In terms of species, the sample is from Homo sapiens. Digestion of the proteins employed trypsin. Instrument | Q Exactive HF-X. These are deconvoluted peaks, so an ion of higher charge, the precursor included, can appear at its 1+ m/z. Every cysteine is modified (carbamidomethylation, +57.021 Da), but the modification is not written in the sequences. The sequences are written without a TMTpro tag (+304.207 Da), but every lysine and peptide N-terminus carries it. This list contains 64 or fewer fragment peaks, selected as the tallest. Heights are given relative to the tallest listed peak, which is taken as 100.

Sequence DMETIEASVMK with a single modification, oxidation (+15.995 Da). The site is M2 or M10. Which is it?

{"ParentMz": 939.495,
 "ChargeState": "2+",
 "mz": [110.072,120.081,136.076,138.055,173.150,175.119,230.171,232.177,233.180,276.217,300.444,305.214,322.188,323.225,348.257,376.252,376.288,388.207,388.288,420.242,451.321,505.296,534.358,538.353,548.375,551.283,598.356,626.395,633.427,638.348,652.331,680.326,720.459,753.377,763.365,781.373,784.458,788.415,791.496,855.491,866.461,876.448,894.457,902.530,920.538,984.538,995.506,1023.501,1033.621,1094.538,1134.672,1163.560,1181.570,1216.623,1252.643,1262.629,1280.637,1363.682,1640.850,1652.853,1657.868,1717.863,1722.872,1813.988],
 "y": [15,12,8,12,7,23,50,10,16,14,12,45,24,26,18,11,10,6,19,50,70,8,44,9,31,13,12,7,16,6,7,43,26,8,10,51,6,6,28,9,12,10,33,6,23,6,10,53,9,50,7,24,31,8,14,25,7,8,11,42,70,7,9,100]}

DMETIEASVM[Oxidation]K, with M10 as the site. Localization to M10 is in line with b4 at 781.373, b6 at 1023.501 and b7 at 1094.538; localization to M2 is not.

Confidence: 99%
Peaks accounted for: 305.214 is tag ion, 420.242 is b1, 451.321 is y1, 534.358 is y2-CH4SO, 551.283 is b2, 598.356 is y2, 633.427 is y3-CH4SO, 652.331 is a3, 680.326 is b3, 720.459 is y4-CH4SO, 753.377 is a4, 763.365 is b4-H2O, 781.373 is b4, 784.458 is y4, 791.496 is y5-CH4SO, 855.491 is y5, 866.461 is a5, 876.448 is b5-H2O, 894.457 is b5, 920.538 is y6-CH4SO, 984.538 is y6, 995.506 is a6, 1023.501 is b6, 1033.621 is y7-CH4SO, 1094.538 is b7, 1134.672 is y8-CH4SO, 1163.560 is b8-H2O, 1181.570 is b8, 1252.643 is a9, 1262.629 is b9-H2O, 1280.637 is b9, 1363.682 is b10-CH4SO